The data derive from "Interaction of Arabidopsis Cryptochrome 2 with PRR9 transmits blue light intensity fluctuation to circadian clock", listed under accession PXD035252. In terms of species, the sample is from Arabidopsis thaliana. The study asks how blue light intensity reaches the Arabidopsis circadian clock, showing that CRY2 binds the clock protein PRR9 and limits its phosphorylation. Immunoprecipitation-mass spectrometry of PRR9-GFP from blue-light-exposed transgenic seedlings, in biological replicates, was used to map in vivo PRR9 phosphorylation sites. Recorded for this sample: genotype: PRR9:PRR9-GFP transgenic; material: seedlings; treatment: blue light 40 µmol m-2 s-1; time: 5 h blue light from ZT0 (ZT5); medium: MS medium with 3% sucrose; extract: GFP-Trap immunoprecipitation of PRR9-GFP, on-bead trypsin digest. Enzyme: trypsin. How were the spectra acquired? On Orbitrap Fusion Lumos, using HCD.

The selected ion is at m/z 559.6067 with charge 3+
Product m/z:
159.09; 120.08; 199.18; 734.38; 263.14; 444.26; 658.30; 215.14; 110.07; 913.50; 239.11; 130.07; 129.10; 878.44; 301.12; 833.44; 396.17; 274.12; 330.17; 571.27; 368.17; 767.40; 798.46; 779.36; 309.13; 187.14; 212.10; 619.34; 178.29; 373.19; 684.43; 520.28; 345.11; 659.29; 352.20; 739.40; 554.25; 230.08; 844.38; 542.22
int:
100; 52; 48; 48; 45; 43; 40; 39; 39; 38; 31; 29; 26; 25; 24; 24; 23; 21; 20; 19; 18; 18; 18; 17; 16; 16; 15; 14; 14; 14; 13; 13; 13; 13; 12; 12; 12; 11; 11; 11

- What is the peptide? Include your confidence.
  1. KEYVVDVWSGNHPF	almost certain

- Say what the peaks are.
  y2 at 263.14; y5 at 571.27; y6 at 658.30; y7 at 844.38; b4 at 520.28; b5 at 619.34; b6 at 734.38; b7 at 833.44; int. GNH at 309.13; int. VWS at 373.19; int. SGNH at 396.17; imm H at 110.07; imm F at 120.08; imm W at 159.09

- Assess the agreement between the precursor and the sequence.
  A theoretical m/z of 559.6071 puts the error at -0.7 ppm.

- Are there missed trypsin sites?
  The number of missed sites is 1: after K1.